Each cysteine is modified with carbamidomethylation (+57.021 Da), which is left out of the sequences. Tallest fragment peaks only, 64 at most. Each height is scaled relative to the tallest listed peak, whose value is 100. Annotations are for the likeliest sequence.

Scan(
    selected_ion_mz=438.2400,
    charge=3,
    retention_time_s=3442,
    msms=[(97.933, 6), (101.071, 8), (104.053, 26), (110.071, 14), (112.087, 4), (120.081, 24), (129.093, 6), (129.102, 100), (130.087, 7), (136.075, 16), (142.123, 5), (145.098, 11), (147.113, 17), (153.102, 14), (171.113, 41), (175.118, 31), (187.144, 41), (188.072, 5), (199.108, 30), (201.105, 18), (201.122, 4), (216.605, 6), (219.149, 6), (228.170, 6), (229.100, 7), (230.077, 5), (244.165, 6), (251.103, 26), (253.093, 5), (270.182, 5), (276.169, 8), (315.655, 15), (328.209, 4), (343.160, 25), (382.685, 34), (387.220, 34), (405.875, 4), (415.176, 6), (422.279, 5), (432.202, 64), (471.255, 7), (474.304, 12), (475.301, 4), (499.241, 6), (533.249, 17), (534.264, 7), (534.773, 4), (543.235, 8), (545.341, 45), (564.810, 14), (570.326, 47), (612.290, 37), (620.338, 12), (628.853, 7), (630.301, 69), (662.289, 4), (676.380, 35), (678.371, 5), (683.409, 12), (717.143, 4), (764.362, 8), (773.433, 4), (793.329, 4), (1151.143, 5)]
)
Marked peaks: y1 +R 175.12, y3 +PC 432.20, y3^2+ 216.61, y4 +T 533.25, y5 +P 630.30, y5^2+ 315.66, b2 +VK 228.17, b5 +LND 570.33, b6 +I 683.41, y3-NH3 415.18, y5-H2O 612.29, y9-H2O^2+ 534.26, b4-H2O^2+ 219.15, int LND 343.16, int KLND 471.26, immonium R-NH3 112.09
Best hit: VKLNDIPTPCR (almost certain, 99%)
Modified residues: only the fixed ones; Theoretical neutral mass: 1311.6969 Da; Explained intensity: 33%; Cleavages seen: 6 of 10; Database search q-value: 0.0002; Protein match: Ferritin (NEMVEDRAFT_v1g123261, A7SM22); Location: 68-78; Neutral mass: 1311.698 Da

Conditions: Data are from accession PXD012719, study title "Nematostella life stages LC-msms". Organism(s): Nematostella vectensis. Proteolytic enzyme: trypsin. Acquired on Q Exactive with HCD.